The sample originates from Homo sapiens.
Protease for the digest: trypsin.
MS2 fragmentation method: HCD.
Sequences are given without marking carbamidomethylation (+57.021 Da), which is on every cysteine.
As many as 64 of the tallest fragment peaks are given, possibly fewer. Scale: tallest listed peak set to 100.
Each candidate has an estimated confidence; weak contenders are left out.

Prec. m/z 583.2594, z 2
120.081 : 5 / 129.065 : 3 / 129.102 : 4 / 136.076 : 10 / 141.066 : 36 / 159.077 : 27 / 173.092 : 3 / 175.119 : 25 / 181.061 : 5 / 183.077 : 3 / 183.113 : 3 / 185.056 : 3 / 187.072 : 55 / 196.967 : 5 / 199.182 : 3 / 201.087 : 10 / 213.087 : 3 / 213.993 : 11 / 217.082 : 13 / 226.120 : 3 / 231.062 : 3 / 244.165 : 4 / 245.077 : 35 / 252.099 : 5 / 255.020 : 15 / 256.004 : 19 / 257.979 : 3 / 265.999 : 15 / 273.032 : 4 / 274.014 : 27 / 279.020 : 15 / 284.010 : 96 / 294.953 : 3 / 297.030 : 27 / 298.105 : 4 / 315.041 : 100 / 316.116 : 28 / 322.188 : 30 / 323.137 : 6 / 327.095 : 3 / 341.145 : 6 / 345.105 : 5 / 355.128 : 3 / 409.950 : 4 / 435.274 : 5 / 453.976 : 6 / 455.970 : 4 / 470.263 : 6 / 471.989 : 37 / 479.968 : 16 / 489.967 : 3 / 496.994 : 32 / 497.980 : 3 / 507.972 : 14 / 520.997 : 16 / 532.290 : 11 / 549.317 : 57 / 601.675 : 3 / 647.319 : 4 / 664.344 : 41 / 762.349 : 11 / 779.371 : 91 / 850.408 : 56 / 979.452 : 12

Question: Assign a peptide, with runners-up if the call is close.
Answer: {"ADEAN(+0.98)DNLFR": "confident, 99%"}

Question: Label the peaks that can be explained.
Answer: [(120.081, "imm. F"), (159.077, "a2"), (173.092, "EA-CO internal"), (175.119, "y1"), (183.077, "EA-H2O internal"), (187.072, "b2"), (201.087, "EA internal"), (217.082, "DE-CO internal"), (231.062, "N(+0.98)D internal"), (245.077, "DE internal"), (298.105, "b3-H2O"), (316.116, "b3"), (322.188, "y2"), (345.105, "N(+0.98)DN internal"), (435.274, "y3"), (532.290, "y4-NH3"), (549.317, "y4"), (647.319, "y5-NH3"), (664.344, "y5"), (762.349, "y6-NH3"), (779.371, "y6"), (850.408, "y7"), (979.452, "y8")]

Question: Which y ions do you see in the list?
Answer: y1, y2, y3, y4, y5, y6, y7 and y8.

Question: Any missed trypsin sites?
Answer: No missed cleavages.

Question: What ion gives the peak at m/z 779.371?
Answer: m/z 779.371 is labelled y6, which refers to the last 6 residues (NDNLFR), charge 1+.

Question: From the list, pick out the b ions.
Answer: b2 and b3.